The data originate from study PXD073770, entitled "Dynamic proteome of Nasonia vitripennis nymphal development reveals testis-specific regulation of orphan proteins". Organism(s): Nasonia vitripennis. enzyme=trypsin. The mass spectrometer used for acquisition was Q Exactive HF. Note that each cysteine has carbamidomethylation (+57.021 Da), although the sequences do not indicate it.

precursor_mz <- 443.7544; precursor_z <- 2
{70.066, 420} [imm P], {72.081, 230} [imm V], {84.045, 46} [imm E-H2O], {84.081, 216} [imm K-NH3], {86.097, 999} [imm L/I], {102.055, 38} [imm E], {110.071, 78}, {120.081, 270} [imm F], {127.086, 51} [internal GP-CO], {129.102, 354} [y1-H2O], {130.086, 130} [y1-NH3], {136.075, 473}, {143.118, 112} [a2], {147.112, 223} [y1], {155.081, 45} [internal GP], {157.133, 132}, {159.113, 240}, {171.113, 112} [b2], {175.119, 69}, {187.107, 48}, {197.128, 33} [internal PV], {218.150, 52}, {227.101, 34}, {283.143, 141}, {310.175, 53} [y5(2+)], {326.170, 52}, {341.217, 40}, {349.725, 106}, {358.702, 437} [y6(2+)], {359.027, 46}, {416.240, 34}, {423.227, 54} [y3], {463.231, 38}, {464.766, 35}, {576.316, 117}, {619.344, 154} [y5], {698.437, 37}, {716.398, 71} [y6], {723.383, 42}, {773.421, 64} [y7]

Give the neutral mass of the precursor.
885.494 Da. Working: subtract the proton mass 1.00728 from the m/z, then multiply by 2.

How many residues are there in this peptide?
8 residues long.

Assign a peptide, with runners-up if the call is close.
LGPPVFEK (confidence 98%)

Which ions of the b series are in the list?
b2.

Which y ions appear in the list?
y1, y3, y5, y6 and y7.

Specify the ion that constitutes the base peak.
The ion at m/z 86.097 is imm L/I, corresponding to the immonium ion of leucine or isoleucine.